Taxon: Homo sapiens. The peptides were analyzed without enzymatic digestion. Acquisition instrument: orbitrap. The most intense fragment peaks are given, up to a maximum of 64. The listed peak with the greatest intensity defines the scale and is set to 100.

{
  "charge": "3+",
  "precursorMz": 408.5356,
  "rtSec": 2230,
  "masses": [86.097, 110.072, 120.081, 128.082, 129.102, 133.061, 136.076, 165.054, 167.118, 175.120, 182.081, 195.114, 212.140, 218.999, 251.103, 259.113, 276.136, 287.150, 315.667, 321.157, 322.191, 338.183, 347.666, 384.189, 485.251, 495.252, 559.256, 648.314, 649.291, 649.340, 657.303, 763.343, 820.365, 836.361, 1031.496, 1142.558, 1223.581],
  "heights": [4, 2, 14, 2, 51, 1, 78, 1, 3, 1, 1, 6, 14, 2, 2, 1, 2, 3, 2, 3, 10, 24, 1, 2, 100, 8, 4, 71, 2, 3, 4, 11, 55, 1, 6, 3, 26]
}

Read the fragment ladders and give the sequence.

For the precursor at m/z 408.5356 in charge state 3+, the neutral mass is 1222.585 Da.

Series: y; read from: C-terminus; start: water plus a proton (19.018):
y1 182.081: +163.063 = Y
y2 338.183: +156.102 = R
y3 485.251: +147.068 = F
y4 648.314: +163.063 = Y
y5 763.343: +115.029 = D
y6 820.365: +57.022 = G
Last y ion to whole peptide (MH+): 403.23 = a gap (residues unknown)

That gives (403.23 Da)GDYFRY; these steps do not settle the rest.

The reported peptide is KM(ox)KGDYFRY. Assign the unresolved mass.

403.23 Da is KM(ox)K, whose residues add up to 403.225.
Total: 1222.580 Da calculated, 1222.585 Da from the precursor.

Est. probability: 99%
Marked peaks:
immonium F: 120.08
immonium Y: 136.08
y1: 182.08
b2-CH4SO: 212.14
b2-NH3: 259.11
b2: 276.14
y2-NH3: 321.16
y2: 338.18
y3: 485.25
b5-NH3: 559.26
y4: 648.31
y5: 763.34
y6: 820.37
y8-CH4SO: 1031.50
precursor: 1223.58